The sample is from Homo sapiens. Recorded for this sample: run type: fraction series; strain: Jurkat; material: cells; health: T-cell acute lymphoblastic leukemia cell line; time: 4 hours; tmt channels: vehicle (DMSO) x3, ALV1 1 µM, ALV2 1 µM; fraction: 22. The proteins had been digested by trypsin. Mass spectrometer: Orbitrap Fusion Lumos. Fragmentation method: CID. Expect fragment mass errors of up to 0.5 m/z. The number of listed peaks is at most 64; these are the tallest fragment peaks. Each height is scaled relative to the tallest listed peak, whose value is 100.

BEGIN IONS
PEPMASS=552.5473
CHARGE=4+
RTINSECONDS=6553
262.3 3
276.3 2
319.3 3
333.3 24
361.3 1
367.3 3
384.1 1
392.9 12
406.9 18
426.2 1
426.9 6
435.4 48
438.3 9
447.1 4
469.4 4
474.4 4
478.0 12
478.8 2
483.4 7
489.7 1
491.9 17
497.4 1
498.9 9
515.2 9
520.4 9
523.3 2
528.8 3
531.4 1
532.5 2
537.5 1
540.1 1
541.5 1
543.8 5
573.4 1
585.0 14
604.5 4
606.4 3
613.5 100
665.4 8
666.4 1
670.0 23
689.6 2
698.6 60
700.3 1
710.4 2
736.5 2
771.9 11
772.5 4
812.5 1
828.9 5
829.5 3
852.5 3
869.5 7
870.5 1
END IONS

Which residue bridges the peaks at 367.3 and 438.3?
Difference 71.0, in line with alanine (A) (residue mass 71.0).

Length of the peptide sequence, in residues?
Its length is 18 residues.

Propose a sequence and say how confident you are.
#1 (tmt)-HALNFGIGGDGTQHVLWR (99%)

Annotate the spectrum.
b3^2+ = 276.3, b4^2+ = 333.3, b1 = 367.3, b5^2+ = 406.9, b6^2+ = 435.4, b2 = 438.3, y3 = 474.4, b7^2+ = 491.9, y8^2+ = 498.9, y14^3+ = 515.2, b8^2+ = 520.4, a3 = 523.3, y10^2+ = 585.0, b10^2+ = 606.4, y11^2+ = 613.5, b4 = 665.4, b4 13C = 666.4, y12^2+ = 670.0, y13^2+ = 698.6, y14^2+ = 771.9, y15^2+ = 828.9, b6-17 = 852.5, b6 = 869.5, b6 13C = 870.5

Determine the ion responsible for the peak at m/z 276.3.
At m/z 276.3 the ion is b3^2+, which denotes the first 3 residues (HAL), charge 2+.